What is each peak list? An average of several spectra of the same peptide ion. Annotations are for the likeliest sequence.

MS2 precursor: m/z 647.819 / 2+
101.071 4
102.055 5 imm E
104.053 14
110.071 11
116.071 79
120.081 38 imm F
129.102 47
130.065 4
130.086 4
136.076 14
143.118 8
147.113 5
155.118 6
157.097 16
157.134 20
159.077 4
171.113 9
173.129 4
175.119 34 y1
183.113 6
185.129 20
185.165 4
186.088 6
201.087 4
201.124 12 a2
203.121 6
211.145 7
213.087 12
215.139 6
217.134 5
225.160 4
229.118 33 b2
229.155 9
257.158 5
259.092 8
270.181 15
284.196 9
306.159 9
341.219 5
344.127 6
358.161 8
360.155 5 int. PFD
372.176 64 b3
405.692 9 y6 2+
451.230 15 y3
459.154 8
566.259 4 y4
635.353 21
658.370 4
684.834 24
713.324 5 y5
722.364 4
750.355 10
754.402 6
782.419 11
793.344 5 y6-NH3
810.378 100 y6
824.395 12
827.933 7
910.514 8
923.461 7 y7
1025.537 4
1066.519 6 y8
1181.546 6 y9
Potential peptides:
1. IDE[Methyl]IPFDFER	99%
Modified residues: methylation on E3 | Calculated mass: 1293.6241 Da | Matched intensity: 40% | Backbone bonds with an ion: 8 of 9 | Protein: Magnesium-transporting ATPase, P-type 1 (mgtA, P0ABB8) | Location: 440-449 | Residues the ladder does not order: F8-E9

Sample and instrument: Taxon: Escherichia coli. Dissociation method: HCD.